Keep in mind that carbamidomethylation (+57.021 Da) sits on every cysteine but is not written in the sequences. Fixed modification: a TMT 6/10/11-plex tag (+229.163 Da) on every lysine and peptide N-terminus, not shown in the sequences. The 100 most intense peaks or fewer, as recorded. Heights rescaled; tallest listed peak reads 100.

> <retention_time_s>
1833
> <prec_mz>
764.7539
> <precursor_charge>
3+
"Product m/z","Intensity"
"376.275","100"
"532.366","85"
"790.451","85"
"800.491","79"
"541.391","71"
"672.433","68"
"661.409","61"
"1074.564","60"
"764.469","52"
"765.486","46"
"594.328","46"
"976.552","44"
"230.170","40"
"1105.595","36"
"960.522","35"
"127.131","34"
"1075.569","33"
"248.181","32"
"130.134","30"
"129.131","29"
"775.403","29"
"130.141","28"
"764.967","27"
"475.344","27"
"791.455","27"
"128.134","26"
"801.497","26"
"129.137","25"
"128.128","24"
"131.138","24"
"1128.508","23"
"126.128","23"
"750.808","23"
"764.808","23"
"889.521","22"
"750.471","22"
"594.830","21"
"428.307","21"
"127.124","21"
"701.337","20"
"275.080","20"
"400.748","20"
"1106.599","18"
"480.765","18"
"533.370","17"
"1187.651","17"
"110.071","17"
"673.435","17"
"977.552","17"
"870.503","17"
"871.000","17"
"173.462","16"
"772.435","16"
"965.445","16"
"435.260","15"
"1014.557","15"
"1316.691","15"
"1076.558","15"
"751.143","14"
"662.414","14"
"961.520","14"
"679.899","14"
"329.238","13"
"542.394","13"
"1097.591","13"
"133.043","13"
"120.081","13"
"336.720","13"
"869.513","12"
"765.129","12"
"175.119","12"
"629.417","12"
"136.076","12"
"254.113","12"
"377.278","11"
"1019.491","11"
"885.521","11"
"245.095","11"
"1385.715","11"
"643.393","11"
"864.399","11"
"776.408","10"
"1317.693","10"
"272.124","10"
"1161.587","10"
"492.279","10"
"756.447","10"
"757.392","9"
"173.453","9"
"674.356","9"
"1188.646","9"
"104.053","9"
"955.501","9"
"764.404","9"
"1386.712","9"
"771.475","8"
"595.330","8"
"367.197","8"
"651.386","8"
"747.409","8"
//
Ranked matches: {"VVLMQCNIESVEEGVK": 0.99}
Modified residues: only the fixed ones
Molecular formula: C93[13C]8H172N22[15N]2O31S2
Calculated mass: 2291.2271 Da
Intensity explained: 63%
Bond coverage: 15 of 15
Neutral mass: 2291.240 Da
Order not shown by the fragments: none
Matched peaks:
Imm-M 104.053
tag reporter 126.128
tag reporter 127.124
tag reporter 127.131
tag reporter 128.128
tag reporter 128.134
tag reporter 129.131
tag reporter 129.137
tag reporter 130.134
tag reporter 130.141
tag reporter 131.138
Imm-C(cam) 133.043
tag ion 230.170
int(CN) 275.080
b1 329.238
y1 376.275
y1+i 377.278
b2 428.307
y2 475.344
y3 532.366
y3+i 533.370
b3 541.391
b3+i 542.394
y4-H2O 643.393
y4 661.409
y4+i 662.414
b4 672.433
b4+i 673.435
y5-H2O 772.435
y5 790.451
y5+i 791.455
b5 800.491
b5+i 801.497
y6 889.521
b6 960.522
b6+i 961.520
y7 976.552
y7+i 977.552
b7 1074.564
b7+i 1075.569
y8 1105.595
y8+i 1106.599
b8 1187.651
b8+i 1188.646
b9 1316.691
b9+i 1317.693
b10-H2O 1385.715
b10-H2O+i 1386.712

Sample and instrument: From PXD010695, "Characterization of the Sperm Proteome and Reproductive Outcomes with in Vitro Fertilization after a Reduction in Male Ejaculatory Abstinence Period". Sample origin: Homo sapiens. Cleaved with trypsin. Acquisition: HCD on Orbitrap Fusion.